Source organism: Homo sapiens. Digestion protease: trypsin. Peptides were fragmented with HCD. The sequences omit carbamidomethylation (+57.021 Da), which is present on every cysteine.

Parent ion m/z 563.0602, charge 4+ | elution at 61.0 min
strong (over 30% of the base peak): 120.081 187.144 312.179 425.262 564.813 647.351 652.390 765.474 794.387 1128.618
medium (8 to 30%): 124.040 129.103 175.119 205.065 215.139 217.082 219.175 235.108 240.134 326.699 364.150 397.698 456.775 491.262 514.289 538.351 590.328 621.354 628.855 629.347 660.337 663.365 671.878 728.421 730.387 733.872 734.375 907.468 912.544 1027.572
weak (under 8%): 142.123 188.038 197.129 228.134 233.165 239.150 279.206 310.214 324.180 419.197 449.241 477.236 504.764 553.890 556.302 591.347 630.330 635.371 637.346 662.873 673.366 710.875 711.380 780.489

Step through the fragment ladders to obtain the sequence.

The 4+ precursor ion, m/z 563.0602, has neutral mass 2248.212 Da.

y fragments, read from the C-terminus, starting with one water and one proton (19.018):
y1 175.119: +156.101 = R
y2 312.179: +137.060 = H
y3 425.262: +113.083 = L/I
y4 538.351: +113.089 = L/I
y5 652.390: +114.039 = N
y6 765.474: +113.084 = L/I
y7 912.544: +147.070 = F
y8 1027.572: +115.028 = D
y9 1128.618: +101.046 = T
Step from the final y ion to the whole peptide (MH+): 1120.60 = a stretch of undetermined residues

b ladder from the N-terminus, baseline proton = 1.007:
b? 491.262: +490.255 = a stretch of undetermined residues
b? 590.328: +99.066 = V
b? 647.351: +57.023 = G
b? 794.387: +147.036 = M(+15.99)
b? 907.468: +113.081 = L/I

From b 907.468, y 1128.618 and the neutral mass: 214.14 = a gap that fits L/I + T (order open)

Putting the steps together: [490.255]VGM(+15.99)L[214.14]TDFLNLLHR. This is not a full sequence. Leu and Ile weigh the same, so both are written L.

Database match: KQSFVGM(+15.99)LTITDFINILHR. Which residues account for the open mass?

490.255 = KQSF (calculated 490.254)
214.14 = TI (calculated 214.132)
The peptide's calculated mass is 2248.204 Da.

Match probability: 0.99
Identified fragments:
- 120.081: b2-H2O²⁺
- 175.119: y1
- 187.144: int(LT-CO)
- 197.129: int(LT-H2O)
- 205.065: int(GM(+15.99))
- 215.139: int(LT)
- 217.082: int(TD)
- 228.134: int(IN)
- 235.108: int(SF)
- 239.150: b2-H2O
- 240.134: b2-NH3
- 312.179: y2
- 324.180: b6²⁺
- 326.699: y5²⁺
- 364.150: int(TDF)
- 397.698: b7²⁺
- 419.197: int(GM(+15.99)LT)
- 425.262: y3
- 456.775: y7²⁺
- 477.236: int(ITDF)
- 491.262: b4
- 504.764: b9²⁺
- 514.289: y8²⁺
- 538.351: y4
- 556.302: y9-NH3²⁺
- 564.813: y9²⁺
- 590.328: b5
- 621.354: y10²⁺
- 629.347: b6-H2O
- 630.330: b6-NH3
- 647.351: b6
- 652.390: y5
- 660.337: b12-H2O²⁺
- 662.873: y11-H2O²⁺
- 663.365: y11-NH3²⁺
- 671.878: y11²⁺
- 728.421: y12²⁺
- 730.387: b7-CH4SO
- 733.872: b13-H2O²⁺
- 734.375: b13-H2O²⁺+i
- 765.474: y6
- 794.387: b7
- 907.468: b8
- 912.544: y7
- 1027.572: y8
- 1128.618: y9